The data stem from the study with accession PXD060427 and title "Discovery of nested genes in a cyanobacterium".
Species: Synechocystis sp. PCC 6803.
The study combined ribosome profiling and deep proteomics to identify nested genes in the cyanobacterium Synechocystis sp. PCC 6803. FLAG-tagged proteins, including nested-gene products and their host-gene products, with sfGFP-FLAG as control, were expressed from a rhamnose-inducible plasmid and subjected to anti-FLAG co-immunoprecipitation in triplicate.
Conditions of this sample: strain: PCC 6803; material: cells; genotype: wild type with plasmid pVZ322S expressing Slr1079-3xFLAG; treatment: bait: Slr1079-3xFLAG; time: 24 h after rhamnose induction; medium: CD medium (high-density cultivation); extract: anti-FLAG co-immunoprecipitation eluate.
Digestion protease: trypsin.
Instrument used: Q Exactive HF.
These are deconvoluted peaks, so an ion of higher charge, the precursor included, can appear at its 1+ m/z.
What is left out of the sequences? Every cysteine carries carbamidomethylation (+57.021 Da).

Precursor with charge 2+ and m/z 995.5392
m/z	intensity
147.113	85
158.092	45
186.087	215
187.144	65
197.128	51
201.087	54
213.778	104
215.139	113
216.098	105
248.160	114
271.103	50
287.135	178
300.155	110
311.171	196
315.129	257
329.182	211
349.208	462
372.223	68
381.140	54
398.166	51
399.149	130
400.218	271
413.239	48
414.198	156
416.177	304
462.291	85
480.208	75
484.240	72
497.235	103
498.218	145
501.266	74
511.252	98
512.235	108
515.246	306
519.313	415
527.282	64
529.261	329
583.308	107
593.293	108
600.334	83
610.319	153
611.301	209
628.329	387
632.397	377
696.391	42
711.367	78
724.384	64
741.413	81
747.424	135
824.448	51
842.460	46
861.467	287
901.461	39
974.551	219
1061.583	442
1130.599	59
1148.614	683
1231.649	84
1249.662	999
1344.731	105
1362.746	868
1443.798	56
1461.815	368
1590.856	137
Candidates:
#1 ITNAEVLTSSLNDLGITTK (firm, 99%)
PTMs: none; Chemical formula: C85H148N22O32; Bonds covered: 17 of 18; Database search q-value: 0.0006; Protein: Slr0376 protein (slr0376, Q55590); Position in protein: 11-29; Protein's organism: Synechocystis sp.; Residues the ladder does not order: I1-T2
Marked peaks: y1 147.113 | int. NA-28 158.092 | int. NA 186.087 | a2 187.144 | b2-18 197.128 | int. AE 201.087 | b2 215.139 | int. TN 216.098 | y2 248.160 | int. TNA 287.135 | int. AEV 300.155 | b3-18 311.171 | int. NAE 315.129 | b3 329.182 | y3 349.208 | a4 372.223 | b4 400.218 | int. AEVL 413.239 | int. NAEV 414.198 | int. TNAE 416.177 | y4 462.291 | a5 501.266 | b5-18 511.252 | b5-17 512.235 | y5 519.313 | b5 529.261 | a6 600.334 | b6-18 610.319 | b6-17 611.301 | b6 628.329 | y6 632.397 | b7-17 724.384 | b7 741.413 | y7 747.424 | b8-18 824.448 | b8 842.460 | y8 861.467 | y9 974.551 | y10 1061.583 | y11-18 1130.599 | y11 1148.614 | y12-18 1231.649 | y12 1249.662 | y13-18 1344.731 | y13 1362.746 | y14-18 1443.798 | y14 1461.815 | y15 1590.856